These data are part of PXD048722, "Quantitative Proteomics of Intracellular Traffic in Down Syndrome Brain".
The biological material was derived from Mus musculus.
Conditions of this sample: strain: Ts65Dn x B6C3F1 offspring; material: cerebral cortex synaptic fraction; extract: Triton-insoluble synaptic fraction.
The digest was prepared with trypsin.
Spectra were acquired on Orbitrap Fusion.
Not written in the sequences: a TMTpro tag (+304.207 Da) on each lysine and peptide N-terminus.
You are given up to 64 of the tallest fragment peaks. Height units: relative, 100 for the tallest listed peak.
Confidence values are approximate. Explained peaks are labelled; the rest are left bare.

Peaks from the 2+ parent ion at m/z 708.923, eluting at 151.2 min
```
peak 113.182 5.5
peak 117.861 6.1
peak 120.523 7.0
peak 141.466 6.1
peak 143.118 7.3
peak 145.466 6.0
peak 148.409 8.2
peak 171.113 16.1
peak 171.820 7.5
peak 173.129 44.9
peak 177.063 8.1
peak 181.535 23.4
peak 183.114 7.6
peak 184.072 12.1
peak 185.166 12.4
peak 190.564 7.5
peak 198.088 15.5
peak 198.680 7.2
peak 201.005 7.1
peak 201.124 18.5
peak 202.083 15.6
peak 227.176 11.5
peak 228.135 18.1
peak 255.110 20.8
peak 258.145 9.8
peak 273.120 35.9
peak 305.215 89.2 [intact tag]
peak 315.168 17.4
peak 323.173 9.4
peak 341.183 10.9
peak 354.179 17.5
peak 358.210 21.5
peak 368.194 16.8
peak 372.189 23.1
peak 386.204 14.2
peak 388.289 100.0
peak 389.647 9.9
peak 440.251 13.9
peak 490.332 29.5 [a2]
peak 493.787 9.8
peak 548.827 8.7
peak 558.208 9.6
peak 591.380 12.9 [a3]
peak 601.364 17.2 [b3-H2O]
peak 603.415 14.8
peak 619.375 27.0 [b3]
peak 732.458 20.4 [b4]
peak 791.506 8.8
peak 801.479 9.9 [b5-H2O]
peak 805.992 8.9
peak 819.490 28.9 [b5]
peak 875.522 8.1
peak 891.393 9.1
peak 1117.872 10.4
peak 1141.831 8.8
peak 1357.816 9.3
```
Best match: VNTLSM(+15.99)K
Reliability: 0.90
Modifications: oxidation on M6
Calculated mass: 1415.8303 Da
Backbone bonds with an ion: 3 of 6
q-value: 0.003
Protein match: Pantothenate kinase 3 (Pank3, Q8R2W9)
Taxon: Mus musculus
Precursor neutral mass: 1415.831 Da
Order not shown by the fragments: V1-T3, M6-K7